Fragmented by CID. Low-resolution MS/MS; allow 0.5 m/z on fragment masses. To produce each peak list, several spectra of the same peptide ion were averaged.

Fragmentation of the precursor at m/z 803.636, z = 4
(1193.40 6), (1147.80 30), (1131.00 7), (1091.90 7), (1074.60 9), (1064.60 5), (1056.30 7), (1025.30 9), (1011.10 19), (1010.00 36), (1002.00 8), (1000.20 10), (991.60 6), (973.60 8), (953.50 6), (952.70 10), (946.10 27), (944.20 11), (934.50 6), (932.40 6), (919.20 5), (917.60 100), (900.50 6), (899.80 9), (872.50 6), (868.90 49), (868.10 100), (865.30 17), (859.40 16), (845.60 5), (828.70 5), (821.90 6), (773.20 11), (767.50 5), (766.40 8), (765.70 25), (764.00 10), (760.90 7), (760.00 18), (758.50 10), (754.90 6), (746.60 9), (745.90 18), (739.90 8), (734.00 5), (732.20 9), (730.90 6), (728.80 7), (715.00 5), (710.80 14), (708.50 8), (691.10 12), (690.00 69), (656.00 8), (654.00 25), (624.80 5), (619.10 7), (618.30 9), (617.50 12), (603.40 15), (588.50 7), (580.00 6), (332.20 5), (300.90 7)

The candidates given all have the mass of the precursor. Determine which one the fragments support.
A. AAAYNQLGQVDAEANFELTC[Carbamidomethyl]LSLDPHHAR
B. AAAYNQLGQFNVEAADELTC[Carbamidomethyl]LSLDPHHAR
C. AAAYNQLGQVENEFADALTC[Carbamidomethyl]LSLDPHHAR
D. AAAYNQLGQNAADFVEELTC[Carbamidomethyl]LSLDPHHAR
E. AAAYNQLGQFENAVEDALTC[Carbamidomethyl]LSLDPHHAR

Result: E, AAAYNQLGQFENAVEDALTC[Carbamidomethyl]LSLDPHHAR. Matched b and y ions per candidate: 14 for A, 17 for B, 16 for C, 14 for D and 21 for E.

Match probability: 0.99
Identified fragments: y10++ (603.40), y5+ (617.50), y11++ (654.00), b13++ (690.00), y6+ or b7+ (732.20), y13++ (745.90), y20+++ (765.70), y7+ (845.60), y23+++ (865.30), y15++ (868.10), b9-NH3+ (900.50), y16++ (917.60), y8+ (932.40), y25+++ (946.10), y26+++ (1000.20), y18++ (1010.00), b10+ (1064.60), y19++ (1074.60), b11+ (1193.40)